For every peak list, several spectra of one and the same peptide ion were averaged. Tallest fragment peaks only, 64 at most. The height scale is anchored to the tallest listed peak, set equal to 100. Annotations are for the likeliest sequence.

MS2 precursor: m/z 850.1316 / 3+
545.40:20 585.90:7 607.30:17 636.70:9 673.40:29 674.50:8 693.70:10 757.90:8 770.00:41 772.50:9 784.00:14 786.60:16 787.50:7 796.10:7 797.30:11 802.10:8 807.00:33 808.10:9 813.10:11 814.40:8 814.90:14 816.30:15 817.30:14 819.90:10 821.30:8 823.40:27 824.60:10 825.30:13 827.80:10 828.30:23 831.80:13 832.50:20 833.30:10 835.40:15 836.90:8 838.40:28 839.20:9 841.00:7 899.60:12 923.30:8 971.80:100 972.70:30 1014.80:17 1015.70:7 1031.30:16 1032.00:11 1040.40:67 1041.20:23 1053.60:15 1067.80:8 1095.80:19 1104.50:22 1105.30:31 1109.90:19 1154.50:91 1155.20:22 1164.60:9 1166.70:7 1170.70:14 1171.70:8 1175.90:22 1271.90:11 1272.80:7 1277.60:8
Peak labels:
- 545.40: y4
- 585.90: y10^2
- 607.30: b5
- 636.70: y11^2
- 673.40: y5
- 674.50: y5+i
- 770.00: y20^3
- 786.60: y6
- 787.50: y6+i
- 823.40: y14^2
- 899.60: y7
- 923.30: y16^2
- 971.80: y17^2
- 1014.80: y8
- 1040.40: y18^2
- 1095.80: y9-18 or y19-18^2
- 1154.50: y20^2
- 1164.60: b10
- 1170.70: y10
- 1171.70: y10+i
- 1271.90: y11
- 1272.80: y11+i
- 1277.60: b11
Proposed peptides:
1. IQVEHPVTEMITGVDLIKEQLR (prob. 99%)
Modified residues: none; Calculated mass: 2547.3731 Da; Matched intensity: 48%; Bonds covered: 13 of 21; Source protein: Biotin carboxylase (accC, P24182); Position in protein: 293-314; Taxon: Escherichia coli; Order taken from the database: I1-Q2, V3-E4, V7-T8, E9-M10, G13-V14, E19-R22

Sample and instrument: The sample analysed here came from Escherichia coli. The technique used to fragment the peptides was CID. Fragment m/z values are accurate only to about 0.5.